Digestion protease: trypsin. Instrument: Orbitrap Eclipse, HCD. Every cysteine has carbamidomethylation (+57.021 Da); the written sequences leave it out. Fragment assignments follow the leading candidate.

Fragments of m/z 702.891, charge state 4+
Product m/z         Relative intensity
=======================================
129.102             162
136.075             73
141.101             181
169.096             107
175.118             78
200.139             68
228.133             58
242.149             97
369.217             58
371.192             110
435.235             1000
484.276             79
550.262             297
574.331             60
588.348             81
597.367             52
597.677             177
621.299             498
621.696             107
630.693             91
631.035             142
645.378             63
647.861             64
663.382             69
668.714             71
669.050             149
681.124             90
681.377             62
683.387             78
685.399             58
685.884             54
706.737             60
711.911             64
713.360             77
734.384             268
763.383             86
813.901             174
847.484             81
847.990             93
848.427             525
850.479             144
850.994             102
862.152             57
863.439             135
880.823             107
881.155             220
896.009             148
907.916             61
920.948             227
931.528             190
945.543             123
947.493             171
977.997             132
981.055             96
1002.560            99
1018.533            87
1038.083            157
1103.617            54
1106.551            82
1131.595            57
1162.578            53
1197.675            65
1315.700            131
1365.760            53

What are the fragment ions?
136.075 = Imm-Y | 141.101 = a2 | 169.096 = b2 | 175.118 = y1 | 200.139 = int. NL-CO | 228.133 = int. NL | 435.235 = y3 | 550.262 = y4 | 597.677 = b17+++ | 621.299 = y5 | 683.387 = b13++ | 734.384 = y6 | 848.427 = b9 | 880.823 = y24+++ | 881.155 = y24+++ iso1 | 896.009 = b17++ | 931.528 = b18++ | 947.493 = y8 | 981.055 = b19++ | 1018.533 = y9 | 1038.083 = b20++ | 1315.700 = y12 | 1365.760 = b13

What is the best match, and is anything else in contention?
#1 APGGLSLHDYKLLKPSLAVNLADPYR, probability 99%